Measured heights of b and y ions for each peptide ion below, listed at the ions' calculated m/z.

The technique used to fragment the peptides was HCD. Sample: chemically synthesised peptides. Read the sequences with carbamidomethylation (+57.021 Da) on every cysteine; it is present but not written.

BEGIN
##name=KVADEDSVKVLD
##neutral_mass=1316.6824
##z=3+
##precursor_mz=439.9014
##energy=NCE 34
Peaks
> 134.045(999) <y1>
> 228.171(265) <b2>
> 247.129(143) <y2>
> 299.208(102) <b3>
> 346.197(20) <y3>
> 474.292(367) <y4>
> 536.288(102) <b10(2+)>
> 543.277(163) <b5>
> 573.361(122) <y5>
> 658.304(184) <b6>
> 660.393(61) <y6>
> 745.336(82) <b7>
> 844.405(204) <b8>
> 972.500(41) <b9>
END

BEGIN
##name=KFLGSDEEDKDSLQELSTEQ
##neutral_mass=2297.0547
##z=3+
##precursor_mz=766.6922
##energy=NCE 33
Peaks
> 147.076(999) <y1>
> 276.119(120) <y2>
> 276.171(90) <b2>
> 377.167(60) <y3>
> 389.255(110) <b3>
> 446.276(30) <b4>
> 464.199(60) <y4>
> 533.308(30) <b5>
> 577.283(30) <y5>
> 632.788(30) <b11(2+)>
> 648.335(80) <b6>
> 676.304(60) <b12(2+)>
> 706.325(10) <y6>
> 732.846(100) <b13(2+)>
> 777.378(50) <b7>
> 796.876(100) <b14(2+)>
> 834.384(20) <y7>
> 861.397(140) <b15(2+)>
> 906.420(60) <b8>
> 917.939(60) <b16(2+)>
> 961.455(10) <b17(2+)>
> 1021.447(70) <b9>
> 1149.527(10) <y10>
> 1264.569(20) <b11>
END

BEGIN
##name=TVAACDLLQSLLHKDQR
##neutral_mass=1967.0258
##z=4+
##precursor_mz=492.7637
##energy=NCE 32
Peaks
> 175.119(141) <y1>
> 201.123(576) <b2>
> 272.160(188) <b3>
> 303.178(999) <y2>
> 342.183(306) <y5(2+)>
> 343.198(153) <b4>
> 398.725(165) <y6(2+)>
> 413.239(59) <y10(3+)>
> 418.204(212) <y3>
> 455.267(129) <y7(2+)>
> 498.783(611) <y8(2+)>
> 503.228(94) <b5>
> 542.619(141) <y13(3+)>
> 546.299(447) <y4>
> 562.812(752) <y9(2+)>
> 566.298(24) <y14(3+)>
> 618.255(400) <b6>
> 619.354(987) <y10(2+)>
> 675.896(294) <y11(2+)>
> 683.358(576) <y5>
> 731.339(94) <b7>
> 733.410(435) <y12(2+)>
> 796.442(306) <y6>
> 813.425(376) <y13(2+)>
> 848.944(59) <y14(2+)>
> 909.526(118) <y7>
> 996.559(235) <y8>
> 1124.617(59) <y9>
END

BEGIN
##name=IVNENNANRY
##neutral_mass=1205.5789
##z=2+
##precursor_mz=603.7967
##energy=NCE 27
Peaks
> 182.081(20) <y1>
> 213.160(340) <b2>
> 327.203(100) <b3>
> 338.182(40) <y2>
> 452.225(100) <y3>
> 456.245(40) <b4>
> 497.720(140) <y8(2+)>
> 513.260(30) <b9(2+)>
> 523.262(110) <y4>
> 547.255(60) <y9(2+)>
> 570.288(20) <b5>
> 637.305(140) <y5>
> 684.331(20) <b6>
> 751.348(290) <y6>
> 880.391(200) <y7>
> 994.434(999) <y8>
> 1093.502(130) <y9>
END

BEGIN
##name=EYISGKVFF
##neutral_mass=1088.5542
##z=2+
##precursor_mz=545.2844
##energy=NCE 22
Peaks
> 166.086(649) <y1>
> 293.113(320) <b2>
> 313.155(310) <y2>
> 399.231(200) <y7(2+)>
> 406.197(90) <b3>
> 462.745(50) <b8(2+)>
> 493.229(40) <b4>
> 540.318(40) <y4>
> 597.340(330) <y5>
> 684.372(999) <y6>
> 777.414(100) <b7>
> 797.456(460) <y7>
> 924.483(130) <b8>
END

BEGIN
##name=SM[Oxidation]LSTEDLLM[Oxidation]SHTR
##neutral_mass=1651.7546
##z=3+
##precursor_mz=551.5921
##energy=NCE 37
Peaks
> 175.119(258) <y1>
> 235.075(999) <b2>
> 276.167(376) <y2>
> 324.150(97) <y5(2+)>
> 348.159(107) <b3>
> 380.692(97) <y6(2+)>
> 413.226(193) <y3>
> 437.234(118) <y7(2+)>
> 494.748(54) <y8(2+)>
> 500.258(924) <y4>
> 559.269(43) <y9(2+)>
> 609.793(97) <y10(2+)>
> 647.293(795) <y5>
> 653.309(43) <y11(2+)>
> 760.377(526) <y6>
> 780.308(32) <b7>
> 873.461(204) <y7>
> 988.488(290) <y8>
> 1117.531(161) <y9>
> 1305.610(32) <y11>
END

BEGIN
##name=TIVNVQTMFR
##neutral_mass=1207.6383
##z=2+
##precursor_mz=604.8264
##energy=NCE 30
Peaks
> 175.119(60) <y1>
> 215.139(509) <b2>
> 314.207(50) <b3>
> 322.187(50) <y2>
> 428.250(90) <b4>
> 453.228(50) <y3>
> 497.761(20) <y8(2+)>
> 527.319(20) <b5>
> 554.276(170) <y4>
> 682.334(410) <y5>
> 781.403(250) <y6>
> 895.445(609) <y7>
> 994.514(999) <y8>
END

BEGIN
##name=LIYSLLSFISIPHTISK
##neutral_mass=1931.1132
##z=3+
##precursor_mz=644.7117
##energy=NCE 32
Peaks
> 147.113(40) <y1>
> 227.175(589) <b2>
> 234.145(150) <y2>
> 293.171(10) <y5(2+)>
> 341.698(110) <y6(2+)>
> 347.229(50) <y3>
> 390.239(40) <b3>
> 398.240(20) <y7(2+)>
> 441.756(10) <y8(2+)>
> 448.277(150) <y4>
> 477.271(100) <b4>
> 498.298(30) <y9(2+)>
> 571.832(30) <y10(2+)>
> 585.336(70) <y5>
> 590.355(30) <b5>
> 615.348(40) <y11(2+)>
> 671.890(40) <y12(2+)>
> 682.388(999) <y6>
> 728.432(20) <y13(2+)>
> 771.948(10) <y14(2+)>
> 795.472(100) <y7>
> 853.480(20) <y15(2+)>
> 882.504(340) <y8>
> 995.588(170) <y9>
> 1142.657(100) <y10>
> 1229.689(190) <y11>
> 1342.773(50) <y12>
END

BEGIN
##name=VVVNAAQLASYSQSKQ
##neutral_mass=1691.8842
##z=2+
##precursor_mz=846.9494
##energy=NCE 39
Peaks
> 147.076(110) <y1>
> 199.144(999) <b2>
> 275.171(260) <y2>
> 298.213(100) <b3>
> 362.203(270) <y3>
> 412.255(50) <b4>
> 483.293(120) <b5>
> 490.262(70) <y4>
> 554.330(30) <b6>
> 577.294(230) <y5>
> 740.357(90) <y6>
> 827.389(150) <y7>
> 898.427(130) <y8>
> 1011.511(80) <y9>
> 1139.569(20) <y10>
> 1210.606(40) <y11>
> 1281.643(20) <y12>
> 1395.686(20) <y13>
END

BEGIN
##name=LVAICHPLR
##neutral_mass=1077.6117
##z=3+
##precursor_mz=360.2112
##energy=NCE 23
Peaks
> 175.119(20) <y1>
> 213.160(110) <b2>
> 261.661(20) <y4(2+)>
> 284.197(10) <b3>
> 341.676(220) <y5(2+)>
> 385.256(180) <y3>
> 398.218(130) <y6(2+)>
> 433.737(999) <y7(2+)>
> 483.271(240) <y8(2+)>
> 522.315(140) <y4>
> 682.345(220) <y5>
> 795.429(30) <y6>
END